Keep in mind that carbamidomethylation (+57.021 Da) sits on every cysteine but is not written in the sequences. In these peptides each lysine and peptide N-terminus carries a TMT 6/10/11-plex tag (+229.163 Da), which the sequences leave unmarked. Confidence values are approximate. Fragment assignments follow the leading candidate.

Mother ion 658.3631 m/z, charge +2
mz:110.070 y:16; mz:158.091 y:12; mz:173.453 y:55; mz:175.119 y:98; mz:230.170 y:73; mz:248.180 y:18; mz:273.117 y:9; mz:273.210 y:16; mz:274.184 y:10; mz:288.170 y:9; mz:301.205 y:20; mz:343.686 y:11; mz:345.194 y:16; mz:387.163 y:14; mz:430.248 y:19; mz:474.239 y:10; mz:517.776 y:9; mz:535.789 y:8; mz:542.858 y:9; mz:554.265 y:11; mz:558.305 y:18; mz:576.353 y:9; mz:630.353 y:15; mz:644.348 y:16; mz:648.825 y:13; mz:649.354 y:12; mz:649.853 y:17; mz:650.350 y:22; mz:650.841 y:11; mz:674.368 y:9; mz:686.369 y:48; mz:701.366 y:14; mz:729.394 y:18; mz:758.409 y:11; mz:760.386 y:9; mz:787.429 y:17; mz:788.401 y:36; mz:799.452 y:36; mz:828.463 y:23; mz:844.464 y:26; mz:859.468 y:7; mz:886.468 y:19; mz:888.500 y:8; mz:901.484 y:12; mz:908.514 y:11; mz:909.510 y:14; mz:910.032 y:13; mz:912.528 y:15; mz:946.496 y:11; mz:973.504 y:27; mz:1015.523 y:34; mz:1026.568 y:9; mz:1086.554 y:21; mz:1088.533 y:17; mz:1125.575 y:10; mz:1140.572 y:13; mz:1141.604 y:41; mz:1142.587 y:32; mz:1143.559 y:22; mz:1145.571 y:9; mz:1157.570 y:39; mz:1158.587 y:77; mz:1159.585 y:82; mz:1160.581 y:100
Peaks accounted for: y1 175.119 | y5 630.353 | y6 758.409 | y7 886.468 | y8 1015.523 | b1 301.205 | b2 430.248 | b3 558.305 | b4 686.369 | b5 799.452 | b6 912.528 | b7 1026.568 | b8 1141.604 | y1-17 158.091 | y2-17 273.117 | y3-17 387.163 | a1 273.210 | prec-18^2 649.354 | prec-17^2 649.853 | tag ion 230.170 | prec-17^2 iso1 650.350
Leading candidate: AEQQLINDR
How sure: 99%
Competing matches: none
PTMs: only the fixed ones
Formula: C52[13C]4H95N16[15N]O19
Precursor mass error: +1.7 ppm
Explained intensity: 38%
Bonds covered: 8 of 8
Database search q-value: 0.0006
Observed mass: 1314.712 Da
Order not shown by the fragments: none

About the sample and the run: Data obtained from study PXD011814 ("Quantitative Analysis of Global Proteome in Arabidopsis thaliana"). Sample source (organism): Arabidopsis thaliana. The sample: material: seedling. Digestion enzyme: trypsin. Note that the data were acquired on Q Exactive with HCD fragmentation.